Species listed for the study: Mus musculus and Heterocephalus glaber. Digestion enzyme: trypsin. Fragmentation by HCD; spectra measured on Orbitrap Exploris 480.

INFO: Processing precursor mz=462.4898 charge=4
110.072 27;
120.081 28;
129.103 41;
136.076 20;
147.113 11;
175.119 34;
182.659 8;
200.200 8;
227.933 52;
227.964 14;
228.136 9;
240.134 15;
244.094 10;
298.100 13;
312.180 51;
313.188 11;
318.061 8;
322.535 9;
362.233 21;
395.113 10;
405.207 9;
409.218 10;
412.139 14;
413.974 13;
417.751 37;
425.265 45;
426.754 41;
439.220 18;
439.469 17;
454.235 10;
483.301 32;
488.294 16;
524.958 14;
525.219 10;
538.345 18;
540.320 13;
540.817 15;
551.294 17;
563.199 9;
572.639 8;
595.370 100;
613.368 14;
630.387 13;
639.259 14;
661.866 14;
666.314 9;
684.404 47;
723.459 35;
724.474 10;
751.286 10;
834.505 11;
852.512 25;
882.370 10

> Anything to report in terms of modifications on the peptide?
Reportable modification: yes; carbamidomethylation on C2.

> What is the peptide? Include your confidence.
- NC(cam)HLNENIEKGLLHR, probability 99%

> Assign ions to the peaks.
110.072 Imm-H, 175.119 y1, 228.136 internal-LN, 244.094 internal-NE, 312.180 y2, 322.535 y8^3+, 362.233 y6^2+, 395.113 b3-17, 412.139 b3, 417.751 y7-18^2+, 425.265 y3, 426.754 y7^2+, 483.301 y8^2+, 524.958 y13^3+, 525.219 b4, 538.345 y4, 540.320 y9^2+, 540.817 y9^2+ M+1, 595.370 y5, 639.259 b5, 661.866 y11^2+, 723.459 y6, 751.286 b6-17, 834.505 y7-18, 852.512 y7

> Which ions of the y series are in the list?
y1, y2, y3, y4, y5, y6, y7, y8, y9, y11 and y13.

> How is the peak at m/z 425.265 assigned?
The annotation at m/z 425.265 is y3, which stands for the last 3 residues (LHR), charge 1+.